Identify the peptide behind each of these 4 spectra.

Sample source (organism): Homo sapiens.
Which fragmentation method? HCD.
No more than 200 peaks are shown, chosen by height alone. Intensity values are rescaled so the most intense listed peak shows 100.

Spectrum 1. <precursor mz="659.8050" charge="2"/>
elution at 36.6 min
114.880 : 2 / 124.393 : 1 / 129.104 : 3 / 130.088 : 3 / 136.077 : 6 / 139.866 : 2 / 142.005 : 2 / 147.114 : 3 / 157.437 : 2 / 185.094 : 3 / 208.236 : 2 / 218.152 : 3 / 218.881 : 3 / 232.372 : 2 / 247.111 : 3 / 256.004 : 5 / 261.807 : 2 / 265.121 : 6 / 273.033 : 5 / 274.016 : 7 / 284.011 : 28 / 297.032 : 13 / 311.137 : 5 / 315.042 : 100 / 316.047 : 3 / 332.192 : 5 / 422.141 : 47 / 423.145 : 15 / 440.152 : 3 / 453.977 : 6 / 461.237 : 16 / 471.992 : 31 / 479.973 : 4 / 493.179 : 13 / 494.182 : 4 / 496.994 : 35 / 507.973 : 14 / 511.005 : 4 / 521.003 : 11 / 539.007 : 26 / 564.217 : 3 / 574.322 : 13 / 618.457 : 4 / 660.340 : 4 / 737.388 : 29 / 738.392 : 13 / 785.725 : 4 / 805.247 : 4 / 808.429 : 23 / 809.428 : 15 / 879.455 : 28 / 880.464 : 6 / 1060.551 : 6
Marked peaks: b3-H2O+ (422.141) | y6+ (737.388) | y8+ (879.455) | y7+ (808.429) | y4+ (461.237) | y7+ iso1 (809.428) | b3-H2O+ iso1 (423.145) | b4-H2O+ (493.179) | y5+ (574.322) | y6+ iso1 (738.392) | Imm-Y (136.077) | a2+ (265.121) | y8+ iso1 (880.464) | y3+ (332.192) | b4-H2O+ iso1 (494.182) | y1+ (147.114) | b5-H2O+ (564.217) | b3+ (440.152) | y1-NH3+ (130.088) | y1-H2O+ (129.104) | y2+ (218.152)
Leading candidate: EYM[Oxidation]AAYIENAK [confident, 99%]
Stretches of unproven order: E1-M3

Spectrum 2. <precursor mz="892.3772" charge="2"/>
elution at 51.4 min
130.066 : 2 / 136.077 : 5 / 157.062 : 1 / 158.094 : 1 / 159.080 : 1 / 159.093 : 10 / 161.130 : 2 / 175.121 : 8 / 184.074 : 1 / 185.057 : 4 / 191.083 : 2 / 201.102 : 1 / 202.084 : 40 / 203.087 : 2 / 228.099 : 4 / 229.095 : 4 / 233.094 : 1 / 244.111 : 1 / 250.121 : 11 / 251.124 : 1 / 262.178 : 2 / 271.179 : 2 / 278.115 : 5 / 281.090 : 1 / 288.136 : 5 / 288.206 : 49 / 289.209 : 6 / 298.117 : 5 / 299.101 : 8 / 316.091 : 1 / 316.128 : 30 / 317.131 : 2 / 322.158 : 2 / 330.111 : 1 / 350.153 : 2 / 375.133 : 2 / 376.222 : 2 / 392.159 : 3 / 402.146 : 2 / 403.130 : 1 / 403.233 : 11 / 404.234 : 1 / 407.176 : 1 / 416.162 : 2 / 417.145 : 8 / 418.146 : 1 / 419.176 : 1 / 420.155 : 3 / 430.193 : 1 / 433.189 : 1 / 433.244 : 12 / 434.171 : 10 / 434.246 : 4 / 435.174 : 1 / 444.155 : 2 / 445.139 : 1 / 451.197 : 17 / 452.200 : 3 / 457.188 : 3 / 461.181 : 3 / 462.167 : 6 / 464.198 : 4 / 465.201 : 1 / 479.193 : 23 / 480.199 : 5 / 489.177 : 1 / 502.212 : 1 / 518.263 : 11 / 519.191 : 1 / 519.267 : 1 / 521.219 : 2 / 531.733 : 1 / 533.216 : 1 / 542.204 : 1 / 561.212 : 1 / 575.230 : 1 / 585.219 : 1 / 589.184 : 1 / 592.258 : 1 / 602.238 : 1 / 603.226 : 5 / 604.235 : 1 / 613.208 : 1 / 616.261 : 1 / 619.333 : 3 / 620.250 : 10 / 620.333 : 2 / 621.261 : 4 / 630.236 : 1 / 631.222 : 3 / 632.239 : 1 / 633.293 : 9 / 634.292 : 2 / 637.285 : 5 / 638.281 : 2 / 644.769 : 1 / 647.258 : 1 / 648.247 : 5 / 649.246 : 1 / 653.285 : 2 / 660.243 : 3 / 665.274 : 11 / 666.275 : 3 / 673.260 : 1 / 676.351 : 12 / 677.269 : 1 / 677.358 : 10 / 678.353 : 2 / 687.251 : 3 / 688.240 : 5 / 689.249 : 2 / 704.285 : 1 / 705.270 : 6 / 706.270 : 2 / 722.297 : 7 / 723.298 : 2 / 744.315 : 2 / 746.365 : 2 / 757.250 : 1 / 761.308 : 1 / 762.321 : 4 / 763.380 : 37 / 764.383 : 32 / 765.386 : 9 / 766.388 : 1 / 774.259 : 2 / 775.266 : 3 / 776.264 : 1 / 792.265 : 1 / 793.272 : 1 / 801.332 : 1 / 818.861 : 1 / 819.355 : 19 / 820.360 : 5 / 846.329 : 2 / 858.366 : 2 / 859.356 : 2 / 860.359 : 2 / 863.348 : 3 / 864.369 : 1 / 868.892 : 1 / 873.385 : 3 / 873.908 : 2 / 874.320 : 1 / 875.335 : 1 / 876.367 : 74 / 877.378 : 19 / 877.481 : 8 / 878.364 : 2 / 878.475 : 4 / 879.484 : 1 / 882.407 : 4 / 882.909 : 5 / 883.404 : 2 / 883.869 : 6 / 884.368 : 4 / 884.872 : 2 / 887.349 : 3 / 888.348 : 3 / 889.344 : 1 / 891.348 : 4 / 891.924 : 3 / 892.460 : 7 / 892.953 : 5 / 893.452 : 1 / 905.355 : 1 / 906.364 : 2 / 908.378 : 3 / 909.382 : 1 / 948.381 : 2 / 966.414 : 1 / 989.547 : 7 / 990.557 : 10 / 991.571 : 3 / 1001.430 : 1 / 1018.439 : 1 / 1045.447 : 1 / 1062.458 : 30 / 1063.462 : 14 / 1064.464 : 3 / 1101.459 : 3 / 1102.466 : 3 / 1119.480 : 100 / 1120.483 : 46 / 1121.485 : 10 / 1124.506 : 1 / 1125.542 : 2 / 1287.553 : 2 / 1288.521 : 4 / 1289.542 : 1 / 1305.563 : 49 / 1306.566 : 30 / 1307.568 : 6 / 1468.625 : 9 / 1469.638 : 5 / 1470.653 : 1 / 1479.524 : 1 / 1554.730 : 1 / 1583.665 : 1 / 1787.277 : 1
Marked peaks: y10+ (1119.480) | y2+ (288.206) | y11+ (1305.563) | y10+ iso1 (1120.483) | b2+ (202.084) | y9+ (1062.458) | y11+ iso1 (1306.566) | b3+ (316.128) | b4+ (479.193) | y7+ (819.355) | a4+ (451.197) | y9+ iso1 (1063.462) | y3+ (403.233) | internal NY-CO (250.121) | y4+ (518.263) | b5+ (665.274) | Imm-W (159.093) | y10+ iso2 (1121.485) | y12+ (1468.625) | y5+ (633.293) | y1+ (175.121) | b3-NH3+ (299.101) | b6+ (722.297) | y11+ iso2 (1307.568) | b6-NH3+ (705.270) | b4-NH3+ (462.167) | parent-NH3++ (883.869) | y2+ iso1 (289.209) | y7+ iso1 (820.360) | b4+ iso1 (480.199) | y12+ iso1 (1469.638) | b5-NH3+ (648.247) | internal NY (278.115) | a3+ (288.136) | Imm-Y (136.077) | b3-H2O+ (298.117) | b2-NH3+ (185.057) | parent-NH3++ iso1 (884.368) | internal NN (229.095) | internal NYW (464.198) | b5+ iso1 (666.275) | b4-H2O+ (461.181) | internal NNY (392.159) | b7+ (908.378) | a4+ iso1 (452.200) | y9+ iso2 (1064.464) | internal YW (350.153) | b3+ iso1 (317.131) | y5+ iso1 (634.292) | y8-NH3+ (859.356) | b6+ iso1 (723.298) | y8-NH3+ iso1 (860.359) | y8-H2O+ (858.366) | y11++ (653.285) | y2-NH3+ (271.179) | b2+ iso1 (203.087) | b6-NH3+ iso1 (706.270) | internal NYWG (521.219) | internal YW-CO (322.158) | parent-NH3++ iso2 (884.872) | y11-H2O+ (1287.553) | internal YWG (407.176) | internal WGW (430.193) | b5-H2O+ (647.258) | y12+ iso2 (1470.653) | y5-NH3+ (616.261) | internal WG (244.111) | b7+ iso1 (909.382) | y9++ (531.733) | b6-H2O+ (704.285) | internal NY-CO iso1 (251.124) | internal NYW iso1 (465.201) | y11-NH3++ (644.769) | y4+ iso1 (519.267) | internal NN-CO (201.102) | y3+ iso1 (404.234) | b2-H2O+ (184.074) | y1-NH3+ (158.094) | b13-NH3+ (1479.524) | b5-NH3+ iso1 (649.246)
Leading candidate: SNNYWGWGGEDDDLR [confident, 99%]
Stretches of unproven order: S1-N2, G9-E10

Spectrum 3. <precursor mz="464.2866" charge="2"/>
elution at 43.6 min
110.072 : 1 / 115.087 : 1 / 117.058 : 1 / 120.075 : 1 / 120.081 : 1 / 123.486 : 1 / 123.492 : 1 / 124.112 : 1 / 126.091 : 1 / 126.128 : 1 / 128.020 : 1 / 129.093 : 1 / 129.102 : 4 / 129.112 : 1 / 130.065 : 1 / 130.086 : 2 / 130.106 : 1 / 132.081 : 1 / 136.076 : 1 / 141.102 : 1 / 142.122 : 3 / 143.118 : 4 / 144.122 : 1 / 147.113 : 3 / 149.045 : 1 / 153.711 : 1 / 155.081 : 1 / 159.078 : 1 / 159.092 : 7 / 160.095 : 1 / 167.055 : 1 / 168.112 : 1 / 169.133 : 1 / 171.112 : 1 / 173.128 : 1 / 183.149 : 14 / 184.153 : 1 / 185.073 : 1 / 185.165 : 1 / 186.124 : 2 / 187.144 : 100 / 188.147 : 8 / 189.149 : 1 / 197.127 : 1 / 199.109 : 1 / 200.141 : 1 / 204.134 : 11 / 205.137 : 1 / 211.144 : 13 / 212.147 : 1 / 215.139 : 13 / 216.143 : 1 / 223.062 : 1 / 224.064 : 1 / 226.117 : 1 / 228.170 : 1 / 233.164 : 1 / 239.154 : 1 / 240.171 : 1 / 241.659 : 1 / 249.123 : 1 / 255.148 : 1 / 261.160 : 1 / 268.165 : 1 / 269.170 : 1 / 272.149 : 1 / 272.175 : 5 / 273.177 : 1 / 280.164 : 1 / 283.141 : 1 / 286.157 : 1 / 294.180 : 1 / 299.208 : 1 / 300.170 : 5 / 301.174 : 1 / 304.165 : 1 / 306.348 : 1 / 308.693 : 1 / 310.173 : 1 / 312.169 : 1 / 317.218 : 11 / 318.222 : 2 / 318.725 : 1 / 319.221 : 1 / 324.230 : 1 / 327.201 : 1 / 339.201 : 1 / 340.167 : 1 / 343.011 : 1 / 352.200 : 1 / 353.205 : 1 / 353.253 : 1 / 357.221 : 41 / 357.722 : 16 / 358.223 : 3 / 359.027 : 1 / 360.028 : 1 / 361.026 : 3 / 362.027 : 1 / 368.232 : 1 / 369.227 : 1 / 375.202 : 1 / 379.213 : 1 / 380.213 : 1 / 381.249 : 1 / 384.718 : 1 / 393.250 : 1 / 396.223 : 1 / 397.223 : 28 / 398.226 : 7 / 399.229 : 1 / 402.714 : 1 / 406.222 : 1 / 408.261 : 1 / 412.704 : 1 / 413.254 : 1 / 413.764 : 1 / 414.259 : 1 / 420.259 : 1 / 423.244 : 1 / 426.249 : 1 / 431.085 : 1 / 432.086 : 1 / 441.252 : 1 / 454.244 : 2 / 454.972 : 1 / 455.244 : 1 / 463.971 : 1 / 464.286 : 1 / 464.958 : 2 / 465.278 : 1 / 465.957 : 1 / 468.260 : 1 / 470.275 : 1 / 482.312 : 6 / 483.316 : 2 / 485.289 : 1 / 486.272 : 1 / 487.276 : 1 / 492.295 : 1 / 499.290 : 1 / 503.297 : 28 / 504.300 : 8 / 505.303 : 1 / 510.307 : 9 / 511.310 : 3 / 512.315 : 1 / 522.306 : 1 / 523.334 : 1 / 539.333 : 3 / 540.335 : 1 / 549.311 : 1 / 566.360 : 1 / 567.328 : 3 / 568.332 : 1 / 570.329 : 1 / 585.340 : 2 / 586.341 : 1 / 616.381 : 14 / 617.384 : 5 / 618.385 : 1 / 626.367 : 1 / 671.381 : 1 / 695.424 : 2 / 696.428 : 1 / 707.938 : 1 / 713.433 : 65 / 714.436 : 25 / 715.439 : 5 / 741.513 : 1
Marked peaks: a2+ (187.144) | y6+ (713.433) | y6++ (357.221) | internal PLW (397.223) | y4+ (503.297) | y6+ iso1 (714.436) | y6++ iso1 (357.722) | internal LP-CO (183.149) | y5+ (616.381) | b2+ (215.139) | internal LP (211.144) | y3+ (317.218) | y2+ (204.134) | internal LPLW (510.307) | a2+ iso1 (188.147) | y4+ iso1 (504.300) | internal PLW iso1 (398.226) | Imm-W (159.092) | y6+ iso2 (715.439) | internal LW (300.170) | internal LW-CO (272.175) | y5+ iso1 (617.384) | y1-H2O+ (129.102) | internal IG-CO (143.118) | internal PLWIG (567.328) | y6++ iso2 (358.223) | internal LPLW iso1 (511.310) | y1+ (147.113) | y2-H2O+ (186.124) | y1-NH3+ (130.086) | y3+ iso1 (318.222) | internal LP iso1 (212.147) | b2+ iso1 (216.143) | internal LP-CO iso1 (184.153) | y4-NH3+ (486.272) | internal PLWIG iso1 (568.332) | parent++ (464.286) | y4+ iso2 (505.303) | internal LW iso1 (301.174) | internal LW-CO iso1 (273.177) | internal PLW iso2 (399.229) | y2+ iso1 (205.137) | y5+ iso2 (618.385) | internal LWI (413.254) | a2+ iso2 (189.149) | Imm-W iso1 (160.095) | internal IG (171.112) | y4-H2O+ (485.289) | internal LWIG (470.275) | y7++ (413.764) | y4-NH3+ iso1 (487.276) | internal LPLW iso2 (512.315) | y5++ (308.693) | internal LPL (324.230) | internal IG-CO iso1 (144.122) | b2-H2O+ (197.127) | b3-H2O+ (294.180) | internal LWI iso1 (414.259) | y3-H2O+ (299.208)
Leading candidate: TLPLWIGK [confident, 99%]
Stretches of unproven order: none

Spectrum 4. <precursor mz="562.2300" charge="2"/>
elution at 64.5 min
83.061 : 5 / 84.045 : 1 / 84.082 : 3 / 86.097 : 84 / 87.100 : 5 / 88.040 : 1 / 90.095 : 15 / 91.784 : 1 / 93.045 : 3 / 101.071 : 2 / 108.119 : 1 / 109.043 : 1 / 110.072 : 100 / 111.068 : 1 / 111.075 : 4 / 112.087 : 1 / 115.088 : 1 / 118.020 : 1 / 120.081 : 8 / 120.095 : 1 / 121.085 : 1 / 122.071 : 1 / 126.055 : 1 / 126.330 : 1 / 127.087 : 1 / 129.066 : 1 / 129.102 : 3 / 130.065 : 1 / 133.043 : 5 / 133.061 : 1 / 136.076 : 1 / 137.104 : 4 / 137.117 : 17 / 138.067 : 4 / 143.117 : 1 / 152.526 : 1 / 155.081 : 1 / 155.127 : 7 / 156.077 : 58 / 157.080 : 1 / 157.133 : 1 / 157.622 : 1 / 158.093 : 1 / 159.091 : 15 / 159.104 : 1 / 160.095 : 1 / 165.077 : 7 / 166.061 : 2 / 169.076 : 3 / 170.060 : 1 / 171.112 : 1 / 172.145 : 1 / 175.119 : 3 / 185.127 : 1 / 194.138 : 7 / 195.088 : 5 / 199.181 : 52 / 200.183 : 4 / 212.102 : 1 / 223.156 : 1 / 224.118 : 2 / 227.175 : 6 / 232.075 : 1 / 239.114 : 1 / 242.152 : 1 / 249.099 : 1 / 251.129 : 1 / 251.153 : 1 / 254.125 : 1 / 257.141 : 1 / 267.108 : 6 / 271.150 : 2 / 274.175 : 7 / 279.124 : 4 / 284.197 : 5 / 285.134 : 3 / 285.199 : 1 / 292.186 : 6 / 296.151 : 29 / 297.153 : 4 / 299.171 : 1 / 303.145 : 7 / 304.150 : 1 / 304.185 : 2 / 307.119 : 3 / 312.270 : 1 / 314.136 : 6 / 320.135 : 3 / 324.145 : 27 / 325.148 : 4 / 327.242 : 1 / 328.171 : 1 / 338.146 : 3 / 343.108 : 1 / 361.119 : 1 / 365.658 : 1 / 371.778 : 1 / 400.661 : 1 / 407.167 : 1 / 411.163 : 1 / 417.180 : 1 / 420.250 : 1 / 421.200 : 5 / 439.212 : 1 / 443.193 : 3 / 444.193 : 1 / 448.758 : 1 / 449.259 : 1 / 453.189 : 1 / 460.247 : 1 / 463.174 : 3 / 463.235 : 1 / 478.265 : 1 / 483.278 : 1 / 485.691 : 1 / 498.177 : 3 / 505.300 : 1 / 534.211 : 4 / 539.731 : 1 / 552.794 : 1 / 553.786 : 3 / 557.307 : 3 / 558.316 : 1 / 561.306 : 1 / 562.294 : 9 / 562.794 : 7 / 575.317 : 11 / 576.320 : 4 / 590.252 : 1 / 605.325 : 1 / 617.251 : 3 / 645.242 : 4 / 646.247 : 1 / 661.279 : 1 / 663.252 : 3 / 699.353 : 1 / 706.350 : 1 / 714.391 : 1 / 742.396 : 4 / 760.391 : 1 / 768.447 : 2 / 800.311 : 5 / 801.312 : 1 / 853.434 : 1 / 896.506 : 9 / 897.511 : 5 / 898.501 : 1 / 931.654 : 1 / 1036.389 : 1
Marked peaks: Imm-H (110.072) | y1+ (156.077) | a2+ (296.151) | b2+ (324.145) | Imm-W (159.091) | Imm-F (120.081) | y2+ (303.145) | internal HE (267.108) | y6+ (800.311) | Imm-C(cam) (133.043) | y4+ (534.211) | y5-H2O+ (645.242) | b2+ iso1 (325.148) | y1-H2O+ (138.067) | Imm-H iso1 (111.075) | a2+ iso1 (297.153) | b3-H2O+ (443.193) | y5+ (663.252) | y2-H2O+ (285.134) | y3+ (463.174) | internal HEA-H2O (320.135) | internal HEA (338.146) | internal HEAC[Carbamidomethyl] (498.177) | internal HE-H2O (249.099) | b4+ (590.252) | internal WHE (453.189) | y5-H2O+ iso1 (646.247) | internal EAC[Carbamidomethyl]-H2O (343.108) | y6+ iso1 (801.312) | Imm-E-H2O (84.045) | internal EAC[Carbamidomethyl] (361.119) | Imm-W iso1 (160.095) | internal HE-CO (239.114) | b5+ (661.279) | b3-H2O+ iso1 (444.193) | internal AC[Carbamidomethyl] (232.075) | y1+ iso1 (157.080) | b6++ (411.163) | y6++ (400.661) | y2+ iso1 (304.150) | Imm-F iso1 (121.085)
Leading candidate: HWHEAC[Carbamidomethyl]FH [confident, 99%]
Stretches of unproven order: H1-W2